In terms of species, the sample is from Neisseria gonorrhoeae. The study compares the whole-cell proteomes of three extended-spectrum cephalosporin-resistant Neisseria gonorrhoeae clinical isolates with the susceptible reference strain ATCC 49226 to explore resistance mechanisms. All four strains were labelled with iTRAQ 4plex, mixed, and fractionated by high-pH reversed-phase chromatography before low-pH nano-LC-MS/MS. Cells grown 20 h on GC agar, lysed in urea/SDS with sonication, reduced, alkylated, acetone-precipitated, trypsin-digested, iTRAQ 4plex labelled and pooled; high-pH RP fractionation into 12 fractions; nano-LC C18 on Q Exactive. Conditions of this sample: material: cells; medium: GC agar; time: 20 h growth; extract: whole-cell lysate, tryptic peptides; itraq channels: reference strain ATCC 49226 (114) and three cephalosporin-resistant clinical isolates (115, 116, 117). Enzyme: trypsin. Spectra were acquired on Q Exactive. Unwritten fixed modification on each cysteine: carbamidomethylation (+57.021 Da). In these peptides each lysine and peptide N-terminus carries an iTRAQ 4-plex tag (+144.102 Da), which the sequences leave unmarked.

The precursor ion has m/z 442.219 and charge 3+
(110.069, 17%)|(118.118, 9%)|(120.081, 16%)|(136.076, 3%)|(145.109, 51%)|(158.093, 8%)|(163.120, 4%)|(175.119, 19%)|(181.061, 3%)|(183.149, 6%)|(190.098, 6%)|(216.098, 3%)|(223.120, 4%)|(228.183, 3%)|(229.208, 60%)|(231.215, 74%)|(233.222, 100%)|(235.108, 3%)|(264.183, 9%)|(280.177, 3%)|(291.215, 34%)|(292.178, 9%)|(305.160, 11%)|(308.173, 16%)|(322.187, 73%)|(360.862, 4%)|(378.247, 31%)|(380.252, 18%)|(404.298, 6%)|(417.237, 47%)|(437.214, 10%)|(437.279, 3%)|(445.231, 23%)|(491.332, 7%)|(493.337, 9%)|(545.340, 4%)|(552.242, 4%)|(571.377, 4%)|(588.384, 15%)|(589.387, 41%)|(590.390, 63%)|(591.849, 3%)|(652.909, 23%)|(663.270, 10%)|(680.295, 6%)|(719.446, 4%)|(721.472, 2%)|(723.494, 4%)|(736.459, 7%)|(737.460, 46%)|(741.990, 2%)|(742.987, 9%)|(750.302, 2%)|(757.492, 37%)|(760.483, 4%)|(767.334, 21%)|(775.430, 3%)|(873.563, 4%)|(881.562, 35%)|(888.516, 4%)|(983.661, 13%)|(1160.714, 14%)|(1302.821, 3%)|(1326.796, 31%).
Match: YHISQDDFR
Confidence: 99%
Close rivals: none close
Molecular formula: C56[13C]3H85N16[15N]O18
Calculated monoisotopic mass: 1323.6329 Da
Intensity explained: 29%
Neutral mass: 1323.635 Da
What each peak is: {"175.119": "y(1)", "322.187": "y(2)", "437.214": "y(3)", "552.242": "y(4)", "680.295": "y(5)", "767.334": "y(6)", "308.173": "b(1)", "445.231": "b(2)", "223.120": "b(2)^2", "158.093": "y(1)-17", "305.160": "y(2)-17", "663.270": "y(5)-17", "750.302": "y(6)-17", "280.177": "a(1)", "417.237": "a(2)", "120.081": "immonium F", "136.076": "immonium Y", "145.109": "whole tag"}